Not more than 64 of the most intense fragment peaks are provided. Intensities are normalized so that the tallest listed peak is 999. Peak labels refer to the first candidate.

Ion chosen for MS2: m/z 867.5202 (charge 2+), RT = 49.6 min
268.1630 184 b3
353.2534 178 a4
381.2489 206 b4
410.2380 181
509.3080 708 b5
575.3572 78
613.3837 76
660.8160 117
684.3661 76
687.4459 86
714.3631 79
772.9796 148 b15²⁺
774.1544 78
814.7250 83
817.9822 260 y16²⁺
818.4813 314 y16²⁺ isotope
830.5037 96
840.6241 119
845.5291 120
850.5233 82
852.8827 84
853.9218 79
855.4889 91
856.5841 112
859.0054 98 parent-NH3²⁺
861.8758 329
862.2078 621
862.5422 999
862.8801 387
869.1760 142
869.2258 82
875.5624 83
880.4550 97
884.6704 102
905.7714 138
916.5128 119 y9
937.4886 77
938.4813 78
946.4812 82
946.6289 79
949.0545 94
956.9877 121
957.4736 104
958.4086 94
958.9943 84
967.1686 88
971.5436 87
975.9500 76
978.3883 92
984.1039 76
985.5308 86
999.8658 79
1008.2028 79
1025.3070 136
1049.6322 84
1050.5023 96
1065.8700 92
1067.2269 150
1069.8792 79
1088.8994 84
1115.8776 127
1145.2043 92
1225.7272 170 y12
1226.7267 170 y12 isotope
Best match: VPAIQPVLTGLSRIVNG
Conf.: probable
PTMs: none | Explained intensity: 27% | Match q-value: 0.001

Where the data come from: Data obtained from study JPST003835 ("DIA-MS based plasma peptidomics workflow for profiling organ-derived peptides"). organism=Mus musculus. Experimental condition: material: pancreas; extract: endogenous peptide extract. These peptides were analyzed without prior protease digestion. Measurements were performed with timsTOF HT as the instrument.